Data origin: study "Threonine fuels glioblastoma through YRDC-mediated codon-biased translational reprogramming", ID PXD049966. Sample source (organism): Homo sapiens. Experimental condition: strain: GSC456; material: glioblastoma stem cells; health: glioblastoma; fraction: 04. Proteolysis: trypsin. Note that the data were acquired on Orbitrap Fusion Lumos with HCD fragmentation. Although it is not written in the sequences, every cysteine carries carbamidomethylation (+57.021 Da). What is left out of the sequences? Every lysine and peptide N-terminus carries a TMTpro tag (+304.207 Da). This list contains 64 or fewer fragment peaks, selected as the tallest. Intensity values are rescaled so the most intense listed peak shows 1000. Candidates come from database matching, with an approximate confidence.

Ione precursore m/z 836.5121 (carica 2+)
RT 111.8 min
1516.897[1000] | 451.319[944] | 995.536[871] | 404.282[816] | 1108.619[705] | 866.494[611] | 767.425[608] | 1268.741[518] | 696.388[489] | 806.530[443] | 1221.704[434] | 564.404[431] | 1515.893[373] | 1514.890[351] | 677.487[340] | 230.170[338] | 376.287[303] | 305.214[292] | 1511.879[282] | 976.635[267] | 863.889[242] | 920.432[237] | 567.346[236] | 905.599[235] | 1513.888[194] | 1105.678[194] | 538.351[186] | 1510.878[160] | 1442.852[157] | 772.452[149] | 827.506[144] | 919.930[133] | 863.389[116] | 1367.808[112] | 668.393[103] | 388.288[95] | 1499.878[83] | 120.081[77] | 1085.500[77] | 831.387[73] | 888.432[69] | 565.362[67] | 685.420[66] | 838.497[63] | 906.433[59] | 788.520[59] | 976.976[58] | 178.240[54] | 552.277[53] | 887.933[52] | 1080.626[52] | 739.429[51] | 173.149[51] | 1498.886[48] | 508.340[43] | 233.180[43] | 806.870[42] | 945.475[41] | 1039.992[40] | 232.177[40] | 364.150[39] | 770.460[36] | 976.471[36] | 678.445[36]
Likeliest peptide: VYEAVELLK, probability 99%
Modified residues: only the fixed ones
Precursor mass error: -0.5 ppm
Cleavages seen: 8 of 8
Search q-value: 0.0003
Species: Homo sapiens
Stretches of unproven order: none
Fragment assignments:
451.319	y1 +K
564.404	y2 +L
677.487	y3 +L
806.530	y4 +E
905.599	y5 +V
976.635	y6 +A
1105.678	y7 +E
1268.741	y8 +Y
404.282	b1 +V
567.346	b2 +Y
696.388	b3 +E
767.425	b4 +A
866.494	b5 +V
995.536	b6 +E
1108.619	b7 +L
1221.704	b8 +L
788.520	y4-H2O
376.287	a1
668.393	a3
739.429	a4
838.497	a5
1080.626	a7
827.506	prec-H2O 2+
364.150	int YEA
305.214	whole tag